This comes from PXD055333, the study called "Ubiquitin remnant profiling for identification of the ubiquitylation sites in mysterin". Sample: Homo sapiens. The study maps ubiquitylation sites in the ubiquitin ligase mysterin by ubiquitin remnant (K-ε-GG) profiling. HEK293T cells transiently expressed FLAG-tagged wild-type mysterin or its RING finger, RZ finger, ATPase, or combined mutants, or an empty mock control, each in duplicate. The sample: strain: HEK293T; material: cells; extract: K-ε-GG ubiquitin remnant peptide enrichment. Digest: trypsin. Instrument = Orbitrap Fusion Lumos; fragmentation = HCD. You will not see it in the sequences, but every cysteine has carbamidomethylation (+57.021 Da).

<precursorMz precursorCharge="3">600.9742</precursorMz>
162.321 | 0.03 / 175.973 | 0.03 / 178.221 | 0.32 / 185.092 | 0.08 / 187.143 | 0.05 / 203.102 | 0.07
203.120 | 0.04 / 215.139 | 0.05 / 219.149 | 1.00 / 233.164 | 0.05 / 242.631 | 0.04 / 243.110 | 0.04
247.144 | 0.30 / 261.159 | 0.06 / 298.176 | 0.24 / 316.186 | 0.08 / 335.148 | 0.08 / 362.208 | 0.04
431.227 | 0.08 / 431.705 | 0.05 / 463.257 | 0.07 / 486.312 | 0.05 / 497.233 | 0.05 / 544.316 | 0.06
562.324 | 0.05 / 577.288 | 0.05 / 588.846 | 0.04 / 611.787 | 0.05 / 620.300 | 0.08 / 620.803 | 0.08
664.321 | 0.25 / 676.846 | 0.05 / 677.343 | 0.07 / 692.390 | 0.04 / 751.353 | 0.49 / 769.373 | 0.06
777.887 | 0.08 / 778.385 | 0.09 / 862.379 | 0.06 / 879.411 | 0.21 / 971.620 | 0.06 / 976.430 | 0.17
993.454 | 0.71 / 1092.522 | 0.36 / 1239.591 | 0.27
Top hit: FVTTLFVNQSSK(gg)CR
Chance of being right: 99%
Mods: a diglycine remnant of ubiquitin on K12
Elemental formula: C78H125N23O24S
Mass error: +1.1 ppm
Cleavages seen: 10 of 13
Protein's organism: Homo sapiens
Neutral mass: 1799.901 Da
Peak annotations:
162.321 | 0.03 = none / 175.973 | 0.03 = none / 178.221 | 0.32 = none / 185.092 | 0.08 = internal TT-H2O / 187.143 | 0.05 = internal TL-CO / 203.102 | 0.07 = internal TT
203.120 | 0.04 = none / 215.139 | 0.05 = internal TL / 219.149 | 1.00 = a2 / 233.164 | 0.05 = internal LF-CO / 242.631 | 0.04 = none / 243.110 | 0.04 = internal NQ
247.144 | 0.30 = b2 / 261.159 | 0.06 = internal LF / 298.176 | 0.24 = internal TTL-H2O / 316.186 | 0.08 = internal TTL / 335.148 | 0.08 = y2 / 362.208 | 0.04 = internal TLF
431.227 | 0.08 = b4-H2O / 431.705 | 0.05 = none / 463.257 | 0.07 = internal TTLF / 486.312 | 0.05 = none / 497.233 | 0.05 = y7++ / 544.316 | 0.06 = b5-H2O
562.324 | 0.05 = b5 / 577.288 | 0.05 = y3 / 588.846 | 0.04 = none / 611.787 | 0.05 = y9-NH3++ / 620.300 | 0.08 = y9++ / 620.803 | 0.08 = y9++ 13C
664.321 | 0.25 = y4 / 676.846 | 0.05 = y10++ / 677.343 | 0.07 = y10++ 13C / 692.390 | 0.04 = none / 751.353 | 0.49 = y5 / 769.373 | 0.06 = y12-NH3++
777.887 | 0.08 = y12++ / 778.385 | 0.09 = y12++ 13C / 862.379 | 0.06 = y6-NH3 / 879.411 | 0.21 = y6 / 971.620 | 0.06 = none / 976.430 | 0.17 = y7-NH3
993.454 | 0.71 = y7 / 1092.522 | 0.36 = y8 / 1239.591 | 0.27 = y9